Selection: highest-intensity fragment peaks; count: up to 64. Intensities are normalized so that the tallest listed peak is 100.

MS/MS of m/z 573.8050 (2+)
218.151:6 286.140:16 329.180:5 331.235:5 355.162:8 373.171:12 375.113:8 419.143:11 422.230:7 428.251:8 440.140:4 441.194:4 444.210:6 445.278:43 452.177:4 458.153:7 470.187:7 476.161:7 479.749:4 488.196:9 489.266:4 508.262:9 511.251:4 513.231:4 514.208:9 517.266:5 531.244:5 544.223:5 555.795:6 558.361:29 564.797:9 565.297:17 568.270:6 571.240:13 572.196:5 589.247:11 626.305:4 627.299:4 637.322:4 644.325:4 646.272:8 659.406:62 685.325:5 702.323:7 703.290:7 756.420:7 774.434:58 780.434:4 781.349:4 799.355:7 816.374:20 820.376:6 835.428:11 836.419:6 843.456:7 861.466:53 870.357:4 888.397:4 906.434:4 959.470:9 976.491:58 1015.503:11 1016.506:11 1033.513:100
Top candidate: KTEDDINLAK
Match confidence: 90%
Share of listed intensity explained: 21% | Cleavages seen: 4 of 9 | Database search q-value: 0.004 | Source protein: Relaxase/mobilization nuclease domain-containing protein (GKD17_12025, A0A858XMY8) | Location: 155-164 | Order taken from the database: K1-D5, A9-K10
Matched peaks: 218.151 y2 | 331.235 y3 | 428.251 y4-NH3 | 445.278 y4 | 558.361 y5 | 564.797 prec-H2O²⁺ | 565.297 prec-NH3²⁺ | 571.240 b5-H2O | 589.247 b5 | 799.355 b7-NH3 | 816.374 b7

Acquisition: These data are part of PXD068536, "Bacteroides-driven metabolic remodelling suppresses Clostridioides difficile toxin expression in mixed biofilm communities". The origin of the sample is Phocaeicola dorei CL02T00C15. Conditions of this sample: strain: CL02T00C15; medium: SAB+ broth. For digestion, trypsin was used. The instrument was timsTOF Pro.